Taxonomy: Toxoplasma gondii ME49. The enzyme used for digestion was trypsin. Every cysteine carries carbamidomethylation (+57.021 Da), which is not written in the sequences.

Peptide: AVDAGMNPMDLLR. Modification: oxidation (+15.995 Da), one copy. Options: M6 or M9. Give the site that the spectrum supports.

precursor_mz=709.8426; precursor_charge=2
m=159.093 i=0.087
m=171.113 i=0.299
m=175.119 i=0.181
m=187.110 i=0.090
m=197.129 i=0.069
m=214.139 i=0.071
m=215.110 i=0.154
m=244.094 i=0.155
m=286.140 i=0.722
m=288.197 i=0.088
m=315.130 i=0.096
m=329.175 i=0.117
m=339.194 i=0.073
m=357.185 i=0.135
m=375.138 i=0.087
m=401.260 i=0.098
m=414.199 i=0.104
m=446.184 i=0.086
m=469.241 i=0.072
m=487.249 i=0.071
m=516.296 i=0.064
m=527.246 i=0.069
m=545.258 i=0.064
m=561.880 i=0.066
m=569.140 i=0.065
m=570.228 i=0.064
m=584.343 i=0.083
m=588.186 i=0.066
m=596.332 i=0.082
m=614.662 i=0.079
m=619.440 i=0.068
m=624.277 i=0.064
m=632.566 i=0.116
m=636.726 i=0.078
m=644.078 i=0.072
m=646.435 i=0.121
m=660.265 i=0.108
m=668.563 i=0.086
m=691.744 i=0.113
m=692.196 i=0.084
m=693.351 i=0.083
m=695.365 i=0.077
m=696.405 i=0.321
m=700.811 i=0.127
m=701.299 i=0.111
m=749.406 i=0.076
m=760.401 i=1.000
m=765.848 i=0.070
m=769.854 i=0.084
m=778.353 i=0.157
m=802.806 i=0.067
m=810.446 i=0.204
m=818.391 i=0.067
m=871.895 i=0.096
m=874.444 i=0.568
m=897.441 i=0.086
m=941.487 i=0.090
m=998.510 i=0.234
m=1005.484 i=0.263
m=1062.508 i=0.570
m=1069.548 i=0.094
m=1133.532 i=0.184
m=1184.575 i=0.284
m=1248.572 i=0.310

Checked against y6 at 760.401 and y7 at 874.444: M9 fits, no fit for M6. It sits on M9: AVDAGMNPM[+15.9949]DLLR.

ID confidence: 99%
Peak identities: b2 (171.113); y1 (175.119); internal DAG (244.094); b3 (286.140); b5 (414.199); y6-64 (696.405); y6 (760.401); y7-64 (810.446); y7 (874.444); y8-64 (941.487); y9-64 (998.510); y8 (1005.484); y9 (1062.508); y10-64 (1069.548); y11-64 (1184.575); y11 (1248.572)